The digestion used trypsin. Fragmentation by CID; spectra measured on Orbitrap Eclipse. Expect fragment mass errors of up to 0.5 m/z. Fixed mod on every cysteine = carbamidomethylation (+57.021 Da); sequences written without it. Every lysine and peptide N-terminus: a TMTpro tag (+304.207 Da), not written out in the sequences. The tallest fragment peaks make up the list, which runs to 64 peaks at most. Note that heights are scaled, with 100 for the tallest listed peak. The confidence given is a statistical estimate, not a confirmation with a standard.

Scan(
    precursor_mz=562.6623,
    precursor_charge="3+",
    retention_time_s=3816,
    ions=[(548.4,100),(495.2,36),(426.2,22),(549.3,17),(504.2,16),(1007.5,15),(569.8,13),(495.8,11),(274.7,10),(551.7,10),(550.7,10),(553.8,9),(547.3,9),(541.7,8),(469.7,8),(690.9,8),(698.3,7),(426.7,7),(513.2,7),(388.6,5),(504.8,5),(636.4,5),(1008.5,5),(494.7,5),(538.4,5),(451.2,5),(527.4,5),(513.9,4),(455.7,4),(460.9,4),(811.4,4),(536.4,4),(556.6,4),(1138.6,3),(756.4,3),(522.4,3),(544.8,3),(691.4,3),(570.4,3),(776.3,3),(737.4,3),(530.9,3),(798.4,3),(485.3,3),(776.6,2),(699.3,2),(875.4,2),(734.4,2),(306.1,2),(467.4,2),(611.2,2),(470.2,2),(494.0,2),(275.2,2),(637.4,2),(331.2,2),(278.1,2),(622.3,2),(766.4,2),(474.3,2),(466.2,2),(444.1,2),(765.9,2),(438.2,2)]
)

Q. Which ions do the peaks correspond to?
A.
| m/z | ion |
|---|---|
| 451.2 | y1 +K |
| 548.4 | y2 +P |
| 274.7 | y2++ |
| 636.4 | b3 +MTV |
| 737.4 | b4 +T |
| 426.2 | b6++ +GG |
| 469.7 | b7++ +S |
| 513.2 | b8++ +S |
| 1138.6 | b9 +L |
| 569.8 | b9++ |
| 1007.5 | b8-H2O |
| 504.2 | b8-H2O++ |
| 549.3 | y2 13C |
| 637.4 | b3 13C |
| 1008.5 | b8-H2O 13C |

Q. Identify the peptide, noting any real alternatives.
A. {"MTVTGGSSLPK": "99%"}

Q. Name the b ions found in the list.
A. b3, b4, b6, b7, b8 and b9.

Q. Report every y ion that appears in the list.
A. y1 and y2.

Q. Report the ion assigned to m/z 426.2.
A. m/z 426.2 = b6++; the first 6 residues (MTVTGG), charge 2+.